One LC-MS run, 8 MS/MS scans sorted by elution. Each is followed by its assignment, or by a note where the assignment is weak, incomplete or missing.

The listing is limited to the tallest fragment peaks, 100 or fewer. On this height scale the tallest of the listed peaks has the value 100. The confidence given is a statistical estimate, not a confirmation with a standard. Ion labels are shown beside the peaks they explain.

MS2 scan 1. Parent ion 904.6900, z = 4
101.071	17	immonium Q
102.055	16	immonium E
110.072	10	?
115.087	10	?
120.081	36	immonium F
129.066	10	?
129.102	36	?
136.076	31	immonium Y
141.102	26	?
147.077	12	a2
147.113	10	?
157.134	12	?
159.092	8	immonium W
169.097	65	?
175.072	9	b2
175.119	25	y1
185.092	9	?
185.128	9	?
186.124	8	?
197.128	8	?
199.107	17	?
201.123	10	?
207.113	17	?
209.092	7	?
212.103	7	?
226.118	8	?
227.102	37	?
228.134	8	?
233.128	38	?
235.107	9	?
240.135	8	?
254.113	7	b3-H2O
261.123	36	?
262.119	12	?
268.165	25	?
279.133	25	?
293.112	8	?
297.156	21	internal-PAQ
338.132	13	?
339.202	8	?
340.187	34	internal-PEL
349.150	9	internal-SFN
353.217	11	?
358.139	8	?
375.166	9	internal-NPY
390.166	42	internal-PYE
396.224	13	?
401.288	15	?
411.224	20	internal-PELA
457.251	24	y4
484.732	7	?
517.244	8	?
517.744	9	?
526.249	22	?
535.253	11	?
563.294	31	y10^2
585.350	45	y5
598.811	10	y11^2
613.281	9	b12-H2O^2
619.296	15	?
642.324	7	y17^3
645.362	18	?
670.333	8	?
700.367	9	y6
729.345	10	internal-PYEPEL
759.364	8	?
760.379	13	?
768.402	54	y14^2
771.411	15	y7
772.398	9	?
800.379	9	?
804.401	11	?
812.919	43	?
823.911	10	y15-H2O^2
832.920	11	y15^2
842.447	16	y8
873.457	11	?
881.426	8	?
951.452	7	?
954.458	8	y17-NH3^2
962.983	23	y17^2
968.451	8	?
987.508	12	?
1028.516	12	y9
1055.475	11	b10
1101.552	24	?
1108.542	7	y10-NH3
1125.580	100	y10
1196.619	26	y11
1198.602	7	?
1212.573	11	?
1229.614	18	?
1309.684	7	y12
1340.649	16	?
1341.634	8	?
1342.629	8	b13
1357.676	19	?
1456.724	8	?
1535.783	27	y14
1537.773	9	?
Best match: SSPAQGNRQESTVSFNPYEPELAPWAADKGPQR at M+1 90%
Molecular formula: C157H236N46O53
Explained intensity: 46%
Organism: Homo sapiens
Measured neutral mass: 3614.731 Da (M+1 peak)

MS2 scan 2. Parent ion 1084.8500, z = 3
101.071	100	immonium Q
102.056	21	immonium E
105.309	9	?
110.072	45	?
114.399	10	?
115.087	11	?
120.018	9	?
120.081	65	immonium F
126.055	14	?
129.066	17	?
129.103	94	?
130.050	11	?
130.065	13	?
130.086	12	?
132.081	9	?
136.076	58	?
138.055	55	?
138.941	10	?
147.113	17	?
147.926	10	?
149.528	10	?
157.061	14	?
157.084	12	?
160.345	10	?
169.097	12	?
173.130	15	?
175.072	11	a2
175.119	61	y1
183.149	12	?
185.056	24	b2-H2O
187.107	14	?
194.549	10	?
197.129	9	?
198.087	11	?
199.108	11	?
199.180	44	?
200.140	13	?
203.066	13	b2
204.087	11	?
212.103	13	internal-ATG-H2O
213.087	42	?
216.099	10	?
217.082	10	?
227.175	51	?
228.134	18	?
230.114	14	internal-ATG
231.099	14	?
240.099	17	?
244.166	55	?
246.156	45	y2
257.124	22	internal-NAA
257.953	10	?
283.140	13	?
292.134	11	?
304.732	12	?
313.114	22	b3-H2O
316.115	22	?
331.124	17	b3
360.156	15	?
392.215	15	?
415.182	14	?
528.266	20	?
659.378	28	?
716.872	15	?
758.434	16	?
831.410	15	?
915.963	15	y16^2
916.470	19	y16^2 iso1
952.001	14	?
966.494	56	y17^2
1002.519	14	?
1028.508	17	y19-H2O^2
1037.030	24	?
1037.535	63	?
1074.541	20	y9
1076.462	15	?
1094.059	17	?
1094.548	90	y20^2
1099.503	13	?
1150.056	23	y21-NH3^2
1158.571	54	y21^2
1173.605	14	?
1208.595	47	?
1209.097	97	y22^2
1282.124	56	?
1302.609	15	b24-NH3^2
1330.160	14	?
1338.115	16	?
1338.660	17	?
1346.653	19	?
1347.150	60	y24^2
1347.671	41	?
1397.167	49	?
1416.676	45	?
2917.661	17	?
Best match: DSQQTEFTQNAATGLN(+0.98)ISRDETVLQEEAR 80%; alternatively DSQQTEFTQNAATGLNISRDETVLQ(+0.98)EEAR 10%
Organism: Homo sapiens
Measured neutral mass: 3251.528 Da

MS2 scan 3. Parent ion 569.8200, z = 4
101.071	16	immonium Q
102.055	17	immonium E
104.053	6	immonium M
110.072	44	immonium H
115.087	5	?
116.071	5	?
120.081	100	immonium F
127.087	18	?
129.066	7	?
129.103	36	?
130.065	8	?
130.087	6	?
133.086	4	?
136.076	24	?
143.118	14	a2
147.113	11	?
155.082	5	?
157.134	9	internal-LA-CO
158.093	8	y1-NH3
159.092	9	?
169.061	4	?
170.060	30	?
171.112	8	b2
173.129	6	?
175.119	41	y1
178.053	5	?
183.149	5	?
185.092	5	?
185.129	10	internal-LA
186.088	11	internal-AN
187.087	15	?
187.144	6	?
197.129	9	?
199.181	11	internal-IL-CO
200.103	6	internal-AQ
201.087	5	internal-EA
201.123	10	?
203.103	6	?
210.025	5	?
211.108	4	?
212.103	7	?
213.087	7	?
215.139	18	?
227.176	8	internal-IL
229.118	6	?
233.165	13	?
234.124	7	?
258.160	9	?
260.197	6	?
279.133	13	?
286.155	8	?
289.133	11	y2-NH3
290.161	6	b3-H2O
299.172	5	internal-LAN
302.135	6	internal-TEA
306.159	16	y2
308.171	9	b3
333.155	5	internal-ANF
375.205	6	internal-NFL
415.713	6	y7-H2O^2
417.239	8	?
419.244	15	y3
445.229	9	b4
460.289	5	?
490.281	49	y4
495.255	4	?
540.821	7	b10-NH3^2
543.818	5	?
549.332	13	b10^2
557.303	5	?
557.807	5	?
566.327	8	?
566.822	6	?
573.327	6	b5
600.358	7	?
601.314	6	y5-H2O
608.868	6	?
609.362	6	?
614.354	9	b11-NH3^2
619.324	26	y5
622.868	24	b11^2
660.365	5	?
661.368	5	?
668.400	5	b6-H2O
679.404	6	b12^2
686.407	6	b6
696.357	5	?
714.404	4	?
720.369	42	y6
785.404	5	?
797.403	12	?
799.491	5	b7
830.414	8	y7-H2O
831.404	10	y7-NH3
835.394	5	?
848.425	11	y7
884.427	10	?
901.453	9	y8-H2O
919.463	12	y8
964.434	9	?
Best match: GLHHKILLANFLAQTEALMR 90%
Molecular formula: C103H170N30O26S
Explained intensity: 59%
Organism: Homo sapiens
Measured neutral mass: 2275.251 Da

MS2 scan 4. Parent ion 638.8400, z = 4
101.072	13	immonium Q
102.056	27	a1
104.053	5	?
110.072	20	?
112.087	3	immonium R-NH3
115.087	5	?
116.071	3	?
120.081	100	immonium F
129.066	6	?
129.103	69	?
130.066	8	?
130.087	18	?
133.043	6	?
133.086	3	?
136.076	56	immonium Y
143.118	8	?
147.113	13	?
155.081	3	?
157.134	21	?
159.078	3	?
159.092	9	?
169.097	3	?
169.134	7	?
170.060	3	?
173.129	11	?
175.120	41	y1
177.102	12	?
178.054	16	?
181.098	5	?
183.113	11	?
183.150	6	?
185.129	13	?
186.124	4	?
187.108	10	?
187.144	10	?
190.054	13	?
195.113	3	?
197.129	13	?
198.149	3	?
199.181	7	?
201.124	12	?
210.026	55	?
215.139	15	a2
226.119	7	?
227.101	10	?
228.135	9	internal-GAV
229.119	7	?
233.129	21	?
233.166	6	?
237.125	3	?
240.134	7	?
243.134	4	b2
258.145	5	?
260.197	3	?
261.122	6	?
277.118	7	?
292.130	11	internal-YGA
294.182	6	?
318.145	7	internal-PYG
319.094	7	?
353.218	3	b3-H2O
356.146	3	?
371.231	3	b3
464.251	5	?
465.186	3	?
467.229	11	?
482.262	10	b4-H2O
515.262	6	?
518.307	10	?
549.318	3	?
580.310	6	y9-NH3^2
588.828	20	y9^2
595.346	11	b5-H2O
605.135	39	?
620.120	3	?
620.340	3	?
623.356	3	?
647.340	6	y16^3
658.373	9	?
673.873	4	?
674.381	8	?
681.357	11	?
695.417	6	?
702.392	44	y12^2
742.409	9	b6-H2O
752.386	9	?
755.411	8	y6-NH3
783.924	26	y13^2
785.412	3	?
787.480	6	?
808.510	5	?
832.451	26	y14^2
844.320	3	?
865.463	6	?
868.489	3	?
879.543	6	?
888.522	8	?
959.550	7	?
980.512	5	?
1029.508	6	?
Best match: ELKELFEPYGAVYQINVLRDR 90%
Molecular formula: C117H182N30O34
Explained intensity: 39%
Organism: Homo sapiens
Measured neutral mass: 2551.331 Da

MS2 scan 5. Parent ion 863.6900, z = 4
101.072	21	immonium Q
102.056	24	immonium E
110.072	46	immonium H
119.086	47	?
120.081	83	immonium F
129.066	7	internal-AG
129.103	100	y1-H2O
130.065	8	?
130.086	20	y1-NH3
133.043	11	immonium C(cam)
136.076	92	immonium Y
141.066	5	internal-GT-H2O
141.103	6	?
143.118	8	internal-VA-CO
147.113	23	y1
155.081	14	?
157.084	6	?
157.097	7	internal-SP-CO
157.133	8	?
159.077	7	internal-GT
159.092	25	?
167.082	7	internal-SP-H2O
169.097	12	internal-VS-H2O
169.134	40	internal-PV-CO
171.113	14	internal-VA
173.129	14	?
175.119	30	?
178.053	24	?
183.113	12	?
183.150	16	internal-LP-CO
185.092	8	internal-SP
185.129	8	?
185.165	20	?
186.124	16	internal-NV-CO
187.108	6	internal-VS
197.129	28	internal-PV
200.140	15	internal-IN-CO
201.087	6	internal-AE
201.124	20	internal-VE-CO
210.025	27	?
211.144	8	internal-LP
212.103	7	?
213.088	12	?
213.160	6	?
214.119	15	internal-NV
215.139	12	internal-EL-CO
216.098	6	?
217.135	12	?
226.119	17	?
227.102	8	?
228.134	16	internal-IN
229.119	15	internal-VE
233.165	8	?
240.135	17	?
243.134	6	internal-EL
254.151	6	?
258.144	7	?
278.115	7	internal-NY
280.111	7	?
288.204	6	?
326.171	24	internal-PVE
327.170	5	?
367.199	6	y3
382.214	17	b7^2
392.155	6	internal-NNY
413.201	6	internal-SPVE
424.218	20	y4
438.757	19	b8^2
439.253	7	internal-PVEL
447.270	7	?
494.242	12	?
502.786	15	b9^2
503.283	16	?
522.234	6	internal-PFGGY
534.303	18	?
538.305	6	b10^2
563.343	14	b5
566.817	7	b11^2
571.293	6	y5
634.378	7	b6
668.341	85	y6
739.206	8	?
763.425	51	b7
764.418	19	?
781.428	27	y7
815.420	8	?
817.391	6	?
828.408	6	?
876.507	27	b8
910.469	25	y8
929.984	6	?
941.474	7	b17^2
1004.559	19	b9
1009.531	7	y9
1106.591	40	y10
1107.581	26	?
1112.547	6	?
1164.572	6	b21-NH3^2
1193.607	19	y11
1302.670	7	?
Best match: AHRVVAELQAGTC(+57.02)FINNYNVSPVELPFGGYK at M+1 90%
Molecular formula: C156H236N42O45S
Explained intensity: 70%
Organism: Homo sapiens
Measured neutral mass: 3450.731 Da (M+1 peak)

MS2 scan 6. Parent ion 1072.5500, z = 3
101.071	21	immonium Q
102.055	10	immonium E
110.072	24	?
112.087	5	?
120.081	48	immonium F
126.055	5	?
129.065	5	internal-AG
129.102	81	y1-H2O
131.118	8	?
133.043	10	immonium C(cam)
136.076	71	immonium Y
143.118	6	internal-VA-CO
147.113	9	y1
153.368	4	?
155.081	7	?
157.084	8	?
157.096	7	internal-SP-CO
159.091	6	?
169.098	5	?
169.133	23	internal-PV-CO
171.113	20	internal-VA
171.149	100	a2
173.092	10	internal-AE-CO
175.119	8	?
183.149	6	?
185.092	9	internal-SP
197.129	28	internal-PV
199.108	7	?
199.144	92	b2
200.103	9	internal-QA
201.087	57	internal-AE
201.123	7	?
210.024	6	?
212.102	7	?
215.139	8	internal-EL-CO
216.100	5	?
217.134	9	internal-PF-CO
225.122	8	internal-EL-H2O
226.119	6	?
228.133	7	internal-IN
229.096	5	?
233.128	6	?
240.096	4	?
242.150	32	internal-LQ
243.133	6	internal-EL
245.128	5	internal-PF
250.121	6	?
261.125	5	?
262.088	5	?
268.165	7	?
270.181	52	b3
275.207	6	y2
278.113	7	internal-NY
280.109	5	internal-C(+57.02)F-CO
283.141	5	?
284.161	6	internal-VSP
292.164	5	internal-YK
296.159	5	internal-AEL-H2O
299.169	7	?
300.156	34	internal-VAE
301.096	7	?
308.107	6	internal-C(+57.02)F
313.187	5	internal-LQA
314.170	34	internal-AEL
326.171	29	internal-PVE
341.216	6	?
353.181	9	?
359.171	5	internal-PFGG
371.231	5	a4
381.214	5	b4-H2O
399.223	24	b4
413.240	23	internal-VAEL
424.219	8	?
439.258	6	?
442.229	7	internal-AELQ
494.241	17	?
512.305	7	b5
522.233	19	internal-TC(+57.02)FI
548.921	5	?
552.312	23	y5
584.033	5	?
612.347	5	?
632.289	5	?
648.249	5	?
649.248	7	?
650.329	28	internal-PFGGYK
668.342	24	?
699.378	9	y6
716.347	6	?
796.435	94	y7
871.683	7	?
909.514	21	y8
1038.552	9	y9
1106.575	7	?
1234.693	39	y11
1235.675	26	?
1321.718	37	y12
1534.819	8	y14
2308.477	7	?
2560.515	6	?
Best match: VVAELQAGTC(+57.02)FINNYNVSPVELPFGGYKK at M+1 90%
Molecular formula: C147H224N36O43S
Explained intensity: 78%
Organism: Homo sapiens
Measured neutral mass: 3214.628 Da (M+1 peak)

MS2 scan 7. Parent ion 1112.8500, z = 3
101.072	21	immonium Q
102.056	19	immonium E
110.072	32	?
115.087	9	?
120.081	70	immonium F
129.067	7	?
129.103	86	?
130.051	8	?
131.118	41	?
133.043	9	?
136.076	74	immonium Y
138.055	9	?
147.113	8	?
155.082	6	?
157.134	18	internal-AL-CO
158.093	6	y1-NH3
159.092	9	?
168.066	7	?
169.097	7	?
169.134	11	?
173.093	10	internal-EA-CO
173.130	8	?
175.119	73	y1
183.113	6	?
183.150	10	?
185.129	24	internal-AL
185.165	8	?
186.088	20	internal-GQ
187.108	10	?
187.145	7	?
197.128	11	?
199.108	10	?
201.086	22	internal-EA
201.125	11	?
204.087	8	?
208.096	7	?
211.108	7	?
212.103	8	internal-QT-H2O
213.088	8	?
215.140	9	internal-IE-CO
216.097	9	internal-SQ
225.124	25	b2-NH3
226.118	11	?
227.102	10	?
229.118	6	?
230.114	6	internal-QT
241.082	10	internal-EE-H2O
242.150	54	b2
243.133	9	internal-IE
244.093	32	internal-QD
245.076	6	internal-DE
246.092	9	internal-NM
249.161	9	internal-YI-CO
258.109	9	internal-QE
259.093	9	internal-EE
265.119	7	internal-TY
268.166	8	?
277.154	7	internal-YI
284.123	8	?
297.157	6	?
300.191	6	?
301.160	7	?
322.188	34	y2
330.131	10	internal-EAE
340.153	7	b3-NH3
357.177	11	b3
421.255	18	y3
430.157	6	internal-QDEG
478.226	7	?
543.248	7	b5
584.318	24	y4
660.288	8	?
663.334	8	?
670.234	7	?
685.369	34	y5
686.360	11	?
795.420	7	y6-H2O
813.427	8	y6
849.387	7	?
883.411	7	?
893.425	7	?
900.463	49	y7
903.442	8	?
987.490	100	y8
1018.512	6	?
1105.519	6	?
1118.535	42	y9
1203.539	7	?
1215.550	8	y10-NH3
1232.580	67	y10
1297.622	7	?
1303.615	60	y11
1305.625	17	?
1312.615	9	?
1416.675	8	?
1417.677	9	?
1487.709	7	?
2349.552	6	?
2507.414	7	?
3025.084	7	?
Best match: LQDEGQEAEGEKYIEEALANMSSQTYVFR at M+1 85%; alternatively anything else 15%
Molecular formula: C143H219N37O53S
Explained intensity: 65%
Organism: Homo sapiens
Measured neutral mass: 3335.528 Da (M+1 peak)

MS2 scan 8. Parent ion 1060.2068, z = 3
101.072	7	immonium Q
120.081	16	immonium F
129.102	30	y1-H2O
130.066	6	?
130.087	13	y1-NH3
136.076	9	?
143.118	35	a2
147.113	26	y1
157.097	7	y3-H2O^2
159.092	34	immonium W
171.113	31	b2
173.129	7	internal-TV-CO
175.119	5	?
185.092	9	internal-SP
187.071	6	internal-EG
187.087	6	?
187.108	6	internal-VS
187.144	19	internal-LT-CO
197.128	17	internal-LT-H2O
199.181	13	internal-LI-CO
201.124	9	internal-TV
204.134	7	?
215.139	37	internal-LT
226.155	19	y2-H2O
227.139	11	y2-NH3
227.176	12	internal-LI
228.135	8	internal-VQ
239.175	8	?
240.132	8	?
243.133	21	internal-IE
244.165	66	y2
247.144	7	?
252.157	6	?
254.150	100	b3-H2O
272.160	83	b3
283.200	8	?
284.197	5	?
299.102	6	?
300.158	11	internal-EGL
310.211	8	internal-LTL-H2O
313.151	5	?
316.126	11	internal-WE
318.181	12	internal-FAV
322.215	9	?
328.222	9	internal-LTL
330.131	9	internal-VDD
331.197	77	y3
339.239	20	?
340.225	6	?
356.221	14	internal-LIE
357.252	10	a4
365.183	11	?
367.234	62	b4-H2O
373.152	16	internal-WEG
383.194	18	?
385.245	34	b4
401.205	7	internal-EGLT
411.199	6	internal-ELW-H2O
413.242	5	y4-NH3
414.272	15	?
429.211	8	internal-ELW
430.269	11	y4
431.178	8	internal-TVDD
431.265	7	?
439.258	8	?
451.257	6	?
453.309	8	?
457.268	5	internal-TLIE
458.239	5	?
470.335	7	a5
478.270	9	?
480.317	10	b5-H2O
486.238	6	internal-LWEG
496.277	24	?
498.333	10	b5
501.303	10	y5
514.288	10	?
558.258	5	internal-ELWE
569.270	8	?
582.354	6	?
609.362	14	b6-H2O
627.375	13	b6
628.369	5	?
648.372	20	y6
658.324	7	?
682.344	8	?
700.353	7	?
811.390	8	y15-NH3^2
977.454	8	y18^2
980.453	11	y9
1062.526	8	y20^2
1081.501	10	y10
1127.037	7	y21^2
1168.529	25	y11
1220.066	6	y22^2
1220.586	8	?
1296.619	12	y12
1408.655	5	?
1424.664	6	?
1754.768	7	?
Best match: GLTLIELWEGLTVDDVQKSTGC(+57.02)DFAVSPK 99%
Molecular formula: C141H224N34O47S
Explained intensity: 79%
Organism: Homo sapiens
Measured neutral mass: 3177.599 Da

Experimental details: Species sampled: Homo sapiens. Cytoplasmic protein fraction of PBMCs, tryptic digest, shotgun LC-MS/MS on a Q Exactive. Conditions of this sample: material: peripheral blood mononuclear cells; treatment: inflammatory stimulation plus dexamethasone; extract: cytoplasmic proteins. Proteolysis: trypsin. Spectra were acquired by HCD fragmentation.